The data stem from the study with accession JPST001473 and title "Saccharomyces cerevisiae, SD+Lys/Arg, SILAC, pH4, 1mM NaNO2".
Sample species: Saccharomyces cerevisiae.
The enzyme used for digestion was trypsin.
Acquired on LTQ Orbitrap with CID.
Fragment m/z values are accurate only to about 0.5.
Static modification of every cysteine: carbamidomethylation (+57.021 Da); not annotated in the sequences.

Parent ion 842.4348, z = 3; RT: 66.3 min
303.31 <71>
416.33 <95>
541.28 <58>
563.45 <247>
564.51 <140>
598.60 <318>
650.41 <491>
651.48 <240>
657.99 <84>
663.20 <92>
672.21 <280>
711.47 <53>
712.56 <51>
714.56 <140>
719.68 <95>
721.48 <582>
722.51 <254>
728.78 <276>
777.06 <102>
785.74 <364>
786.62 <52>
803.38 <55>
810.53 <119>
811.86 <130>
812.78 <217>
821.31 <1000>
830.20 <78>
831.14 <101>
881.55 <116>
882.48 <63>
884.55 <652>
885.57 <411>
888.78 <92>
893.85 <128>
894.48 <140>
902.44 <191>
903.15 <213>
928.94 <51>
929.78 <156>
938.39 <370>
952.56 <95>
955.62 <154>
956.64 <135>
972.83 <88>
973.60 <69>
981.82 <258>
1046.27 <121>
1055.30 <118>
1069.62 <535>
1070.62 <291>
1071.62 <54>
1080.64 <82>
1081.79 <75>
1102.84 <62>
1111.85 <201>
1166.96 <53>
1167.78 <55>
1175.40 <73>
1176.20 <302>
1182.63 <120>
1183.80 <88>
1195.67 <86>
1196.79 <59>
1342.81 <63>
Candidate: PGVSVRDVAAQ(deam)DFINAYASFLQR
Confidence: high, 90%
Could also be: none close
Modifications: deamidation on Q11; Error: +4.6 ppm; Backbone bonds with an ion: 16 of 22; Protein match: Small ribosomal subunit protein eS19A (RPS19A, P07280); Position in protein: 2-24; Taxon: Saccharomyces cerevisiae; Precursor neutral mass: 2524.283 Da
Peak labels: [(821.31, "b16²⁺"), (884.55, "y7"), (721.48, "y6"), (1069.62, "y9"), (650.41, "y5"), (885.57, "y7 M+1"), (938.39, "b18²⁺"), (785.74, "b15²⁺"), (598.60, "b12²⁺"), (1176.20, "b22²⁺"), (1070.62, "y9 M+1"), (722.51, "y6 M+1"), (563.45, "y4"), (651.48, "y5 M+1"), (903.15, "b17²⁺"), (929.78, "b18-H2O²⁺"), (955.62, "y8"), (1182.63, "y10"), (810.53, "b8"), (881.55, "b9"), (777.06, "b15-H2O²⁺"), (416.33, "y3"), (952.56, "b10"), (1183.80, "y10 M+1"), (303.31, "y2"), (882.48, "b9 M+1"), (541.28, "b11²⁺"), (711.47, "b7")]